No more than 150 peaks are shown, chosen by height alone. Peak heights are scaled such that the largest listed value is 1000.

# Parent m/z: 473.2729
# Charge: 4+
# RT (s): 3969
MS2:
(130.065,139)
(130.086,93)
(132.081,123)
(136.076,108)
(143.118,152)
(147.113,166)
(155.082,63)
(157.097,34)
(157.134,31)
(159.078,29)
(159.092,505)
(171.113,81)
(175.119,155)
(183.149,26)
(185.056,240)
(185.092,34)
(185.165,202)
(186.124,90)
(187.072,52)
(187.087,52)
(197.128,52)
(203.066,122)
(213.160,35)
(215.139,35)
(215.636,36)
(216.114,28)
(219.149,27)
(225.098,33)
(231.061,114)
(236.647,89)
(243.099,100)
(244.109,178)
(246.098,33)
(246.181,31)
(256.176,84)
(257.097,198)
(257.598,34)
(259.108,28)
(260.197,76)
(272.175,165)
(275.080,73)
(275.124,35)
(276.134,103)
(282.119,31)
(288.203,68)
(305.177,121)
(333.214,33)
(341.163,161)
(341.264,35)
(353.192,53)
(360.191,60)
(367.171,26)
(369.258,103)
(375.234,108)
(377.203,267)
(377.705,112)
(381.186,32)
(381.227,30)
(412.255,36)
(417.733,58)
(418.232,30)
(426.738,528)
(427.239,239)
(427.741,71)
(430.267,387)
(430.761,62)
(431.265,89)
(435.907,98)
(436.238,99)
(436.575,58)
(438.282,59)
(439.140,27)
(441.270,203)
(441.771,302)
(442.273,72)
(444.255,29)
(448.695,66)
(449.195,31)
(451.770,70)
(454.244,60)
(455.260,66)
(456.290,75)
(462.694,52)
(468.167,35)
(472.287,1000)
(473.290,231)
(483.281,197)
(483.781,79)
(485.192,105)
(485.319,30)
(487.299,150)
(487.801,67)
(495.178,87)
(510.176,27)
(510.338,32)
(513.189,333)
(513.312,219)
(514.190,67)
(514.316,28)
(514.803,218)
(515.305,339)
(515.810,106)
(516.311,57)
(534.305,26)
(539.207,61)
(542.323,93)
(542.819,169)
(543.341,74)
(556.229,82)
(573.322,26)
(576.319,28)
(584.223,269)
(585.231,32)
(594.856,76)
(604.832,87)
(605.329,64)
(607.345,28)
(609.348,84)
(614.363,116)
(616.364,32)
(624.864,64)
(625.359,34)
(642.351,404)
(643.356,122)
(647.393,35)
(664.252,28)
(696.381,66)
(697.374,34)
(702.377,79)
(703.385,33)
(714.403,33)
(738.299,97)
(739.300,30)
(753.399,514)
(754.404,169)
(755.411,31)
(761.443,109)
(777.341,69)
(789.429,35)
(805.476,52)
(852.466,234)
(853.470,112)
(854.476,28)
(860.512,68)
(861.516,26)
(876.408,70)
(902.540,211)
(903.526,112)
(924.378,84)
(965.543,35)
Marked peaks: b6+ = 642.351, b5+ = 513.312, y9-NH3++ = 542.819, y1+ = 147.113, y8++ = 487.299, b6+ iso1 = 643.356, a6+ = 614.363, y6+ = 761.443, b3+ = 369.258, y1-NH3+ = 130.086, b2+ = 256.176, y2+ = 260.197, b4+ = 456.290, y7+ = 860.512, y8++ iso1 = 487.801, y10++ = 624.864, y7++ = 430.761, b4-H2O+ = 438.282, b7+ = 789.429, a3+ = 341.264, y5+ = 647.393, y4+ = 510.338, a5+ = 485.319, y6++ = 381.227, b5+ iso1 = 514.316, y7+ iso1 = 861.516
Peptide call: RVLSGEFQIVNHHLLK - confident, 99%
Chemical formula: C86H140N26O22
Calculated mass: 1889.0636 Da
Error: -0.6 ppm
Organism: Nematostella vectensis
Measured neutral mass: 1889.062 Da

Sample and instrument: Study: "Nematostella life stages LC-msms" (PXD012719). The sample is from Nematostella vectensis. Cleaved with trypsin. Mass spectrometer Q Exactive, fragmentation HCD.